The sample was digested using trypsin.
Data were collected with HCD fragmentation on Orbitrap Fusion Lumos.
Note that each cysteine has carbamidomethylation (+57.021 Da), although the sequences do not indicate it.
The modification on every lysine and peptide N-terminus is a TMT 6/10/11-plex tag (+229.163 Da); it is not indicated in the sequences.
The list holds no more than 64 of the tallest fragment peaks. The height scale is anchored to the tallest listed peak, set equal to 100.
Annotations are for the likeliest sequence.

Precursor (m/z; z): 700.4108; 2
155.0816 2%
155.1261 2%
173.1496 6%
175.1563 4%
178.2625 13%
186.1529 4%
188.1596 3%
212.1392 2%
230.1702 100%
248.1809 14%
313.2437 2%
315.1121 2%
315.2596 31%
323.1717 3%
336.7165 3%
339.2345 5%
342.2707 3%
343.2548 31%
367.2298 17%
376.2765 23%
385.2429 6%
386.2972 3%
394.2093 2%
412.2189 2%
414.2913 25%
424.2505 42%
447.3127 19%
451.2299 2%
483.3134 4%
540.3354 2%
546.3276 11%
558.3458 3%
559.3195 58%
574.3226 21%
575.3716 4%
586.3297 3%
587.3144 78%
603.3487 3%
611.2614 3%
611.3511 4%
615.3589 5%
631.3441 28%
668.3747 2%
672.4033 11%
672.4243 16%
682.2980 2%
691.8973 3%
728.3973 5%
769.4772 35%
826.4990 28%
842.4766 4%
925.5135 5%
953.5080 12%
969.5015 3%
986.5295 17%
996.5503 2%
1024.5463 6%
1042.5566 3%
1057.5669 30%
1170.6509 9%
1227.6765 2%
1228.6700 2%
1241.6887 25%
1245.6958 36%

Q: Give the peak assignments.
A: 155.0816 GP internal | 230.1702 whole tag | 315.1121 CGP internal | 315.2596 a1 | 323.1717 PPQ internal | 336.7165 y4(2+) | 343.2548 b1 | 376.2765 y1 | 385.2429 y5(2+) | 386.2972 a2 | 394.2093 PPQA internal | 414.2913 b2 | 447.3127 y2 | 546.3276 a3 | 558.3458 y3-NH3 | 574.3226 b3 | 575.3716 y3 | 603.3487 a4 | 631.3441 b4 | 672.4243 y4 | 691.8973 p-NH3(2+) | 728.3973 b5 | 769.4772 y5 | 826.4990 y6 | 925.5135 a7 | 953.5080 b7 | 969.5015 y7-NH3 | 986.5295 y7 | 996.5503 a8 | 1024.5463 b8 | 1057.5669 y8

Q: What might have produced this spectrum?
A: IACGPPQAK
Probability correct: 99%

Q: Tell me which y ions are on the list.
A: y1, y2, y3, y4, y5, y6, y7 and y8.

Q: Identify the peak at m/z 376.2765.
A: What appears at m/z 376.2765 is y1, namely the last residue (K), charge 1+.

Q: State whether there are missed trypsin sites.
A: No site was missed.